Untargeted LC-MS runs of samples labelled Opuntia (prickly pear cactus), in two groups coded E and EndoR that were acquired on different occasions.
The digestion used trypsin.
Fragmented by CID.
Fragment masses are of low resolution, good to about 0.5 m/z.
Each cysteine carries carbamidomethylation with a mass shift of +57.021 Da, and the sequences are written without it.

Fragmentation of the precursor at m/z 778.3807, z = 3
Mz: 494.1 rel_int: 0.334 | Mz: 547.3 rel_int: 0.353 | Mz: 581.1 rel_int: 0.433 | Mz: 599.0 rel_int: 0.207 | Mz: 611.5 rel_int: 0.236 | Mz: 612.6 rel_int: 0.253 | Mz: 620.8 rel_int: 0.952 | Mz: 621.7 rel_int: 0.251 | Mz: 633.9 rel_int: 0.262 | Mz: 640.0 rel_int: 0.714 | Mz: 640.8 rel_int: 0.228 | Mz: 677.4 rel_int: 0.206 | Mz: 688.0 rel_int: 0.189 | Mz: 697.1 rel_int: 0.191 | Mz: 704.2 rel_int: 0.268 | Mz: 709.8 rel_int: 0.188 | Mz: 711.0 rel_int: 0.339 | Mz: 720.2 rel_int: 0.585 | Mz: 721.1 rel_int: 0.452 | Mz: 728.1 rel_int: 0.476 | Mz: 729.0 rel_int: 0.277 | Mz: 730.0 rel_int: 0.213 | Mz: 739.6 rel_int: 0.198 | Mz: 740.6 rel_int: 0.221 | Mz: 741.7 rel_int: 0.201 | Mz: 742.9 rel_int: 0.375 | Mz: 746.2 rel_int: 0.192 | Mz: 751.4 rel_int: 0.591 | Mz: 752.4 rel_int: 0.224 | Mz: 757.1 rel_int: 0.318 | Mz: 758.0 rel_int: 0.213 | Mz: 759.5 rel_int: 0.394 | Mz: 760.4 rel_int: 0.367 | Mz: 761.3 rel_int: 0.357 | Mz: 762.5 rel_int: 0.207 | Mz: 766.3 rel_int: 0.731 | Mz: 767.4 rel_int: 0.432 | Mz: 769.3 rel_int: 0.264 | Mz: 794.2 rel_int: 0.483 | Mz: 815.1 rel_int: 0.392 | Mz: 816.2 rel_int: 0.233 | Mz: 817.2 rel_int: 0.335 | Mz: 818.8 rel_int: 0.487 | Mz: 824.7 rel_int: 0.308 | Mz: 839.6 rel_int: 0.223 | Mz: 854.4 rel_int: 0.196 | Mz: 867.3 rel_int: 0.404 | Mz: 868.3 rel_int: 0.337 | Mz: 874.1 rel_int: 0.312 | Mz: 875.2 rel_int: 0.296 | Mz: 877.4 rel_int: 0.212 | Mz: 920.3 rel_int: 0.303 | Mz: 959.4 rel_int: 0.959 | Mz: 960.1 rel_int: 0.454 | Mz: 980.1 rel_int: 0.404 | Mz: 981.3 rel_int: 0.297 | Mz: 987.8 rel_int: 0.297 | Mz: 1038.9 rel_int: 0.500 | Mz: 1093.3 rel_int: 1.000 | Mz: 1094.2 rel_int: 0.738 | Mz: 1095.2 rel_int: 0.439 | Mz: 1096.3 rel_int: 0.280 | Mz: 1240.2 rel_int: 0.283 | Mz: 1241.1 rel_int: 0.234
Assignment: LAMQEFM(+15.99)ILPVGATSFSEAM(+15.99)K
Posterior probability: 0.50
Other possibilities: LAM(+15.99)QEFMILPVGATSFSEAM(+15.99)K - 0.35
Neutral mass: 2332.120 Da
What each peak is (first sequence):
- 494.1: y4
- 581.1: y5
- 611.5: y12-H2O 2+
- 620.8: y12 2+
- 677.4: y13 2+
- 720.2: b6
- 728.1: y6
- 729.0: y6 isotope
- 815.1: y7
- 816.2: y7 isotope
- 920.3: b17 2+
- 1093.3: b9
- 1094.2: b9 isotope